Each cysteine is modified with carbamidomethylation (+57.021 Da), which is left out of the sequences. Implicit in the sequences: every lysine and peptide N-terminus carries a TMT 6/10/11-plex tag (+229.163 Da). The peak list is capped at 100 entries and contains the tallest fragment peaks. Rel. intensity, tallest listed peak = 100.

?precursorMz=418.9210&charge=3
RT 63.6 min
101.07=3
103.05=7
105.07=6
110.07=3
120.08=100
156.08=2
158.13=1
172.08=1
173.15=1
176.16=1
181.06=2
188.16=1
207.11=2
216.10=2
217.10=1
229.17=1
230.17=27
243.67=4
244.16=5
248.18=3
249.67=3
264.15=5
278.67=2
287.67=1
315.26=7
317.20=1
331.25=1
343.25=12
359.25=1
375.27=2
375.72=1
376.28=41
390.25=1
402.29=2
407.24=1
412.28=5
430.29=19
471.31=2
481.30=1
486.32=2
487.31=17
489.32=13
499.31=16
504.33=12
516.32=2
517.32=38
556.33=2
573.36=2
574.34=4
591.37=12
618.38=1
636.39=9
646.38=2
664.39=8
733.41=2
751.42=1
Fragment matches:
y1 +K: 376.28
y2 +Q: 504.33
y3 +S: 591.37
b1 +I: 343.25
b2 +S: 430.29
b3 +S: 517.32
b4 +F: 664.39
b5 +S: 751.42
y1-NH3: 359.25
y2-H2O: 486.32
y2-NH3: 487.31
y2-NH3++: 244.16
y3-H2O: 573.36
y3-NH3: 574.34
y3-NH3++: 287.67
b2-H2O: 412.28
b3-H2O: 499.31
b4-H2O: 646.38
b5-H2O: 733.41
a1: 315.26
a2: 402.29
a3: 489.32
a4: 636.39
SQ internal: 216.10
immonium Q: 101.07
immonium F: 120.08
whole tag: 230.17
Best match: ISSFSQK (confident)
Share of listed intensity explained: 86%
Bond coverage: 6 of 6
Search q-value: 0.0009
Measured neutral mass: 1253.741 Da
Stretches of unproven order: none

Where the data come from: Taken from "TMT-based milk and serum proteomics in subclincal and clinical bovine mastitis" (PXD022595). The sample analysed here came from Bos taurus. The digesting enzyme was trypsin. Tandem mass spectra were obtained on Q Exactive.